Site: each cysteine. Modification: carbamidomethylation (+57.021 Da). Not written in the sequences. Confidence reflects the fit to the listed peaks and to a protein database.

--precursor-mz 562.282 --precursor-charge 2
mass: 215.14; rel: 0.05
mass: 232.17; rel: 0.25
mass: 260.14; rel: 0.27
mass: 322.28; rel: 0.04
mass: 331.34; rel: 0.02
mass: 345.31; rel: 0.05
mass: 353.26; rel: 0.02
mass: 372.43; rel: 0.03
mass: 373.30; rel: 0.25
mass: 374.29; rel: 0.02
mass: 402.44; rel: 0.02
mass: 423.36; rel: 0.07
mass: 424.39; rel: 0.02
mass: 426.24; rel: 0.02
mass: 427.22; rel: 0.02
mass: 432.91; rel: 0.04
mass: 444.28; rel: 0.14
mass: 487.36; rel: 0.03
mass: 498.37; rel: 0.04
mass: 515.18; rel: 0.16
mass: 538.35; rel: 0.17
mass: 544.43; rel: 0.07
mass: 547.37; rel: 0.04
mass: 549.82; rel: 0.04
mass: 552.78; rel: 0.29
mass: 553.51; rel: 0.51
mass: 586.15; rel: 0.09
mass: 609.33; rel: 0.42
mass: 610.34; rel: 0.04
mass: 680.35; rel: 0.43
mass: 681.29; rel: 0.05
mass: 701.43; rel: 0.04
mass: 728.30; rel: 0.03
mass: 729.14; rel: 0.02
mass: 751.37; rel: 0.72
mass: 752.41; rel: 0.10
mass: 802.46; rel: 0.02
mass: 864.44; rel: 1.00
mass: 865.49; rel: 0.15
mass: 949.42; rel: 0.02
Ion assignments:
232.17,a2
260.14,b2
322.28,y2
345.31,a3
373.30,b3
374.29,b3 isotope
423.36,y3
424.39,y3 isotope
426.24,b4-H2O
432.91,y8²⁺
444.28,b4
487.36,a5
515.18,b5
538.35,y4
553.51,precursor-H2O²⁺
609.33,y5
610.34,y5 isotope
680.35,y6
681.29,y6 isotope
701.43,b7
751.37,y7
752.41,y7 isotope
802.46,b8
864.44,y8
865.49,y8 isotope
949.42,b9
Rank 1: CVLAAADTFR (possible, 45%); else CLVAAADTFR (unlikely, 30%)
Two adjacent residues could be the other way round.
Observed mass: 1122.549 Da

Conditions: Species listed for the study: Synechococcus sp. and Picosynechococcus sp. PCC 7002. Conditions of this sample: strain: PCC 7002; material: cells; medium: A+ medium, 37 °C, continuous light; treatment: biotin-phenol 2.5 mM 30 min then H2O2 10 mM 1 min (APEX2 labelling); extract: streptavidin enrichment of biotinylated proteins, on-bead trypsin digest. Protein digestion was performed with trypsin. The instrument was Q Exactive HF-X. The fragment scans are low resolution (about ±0.5 m/z).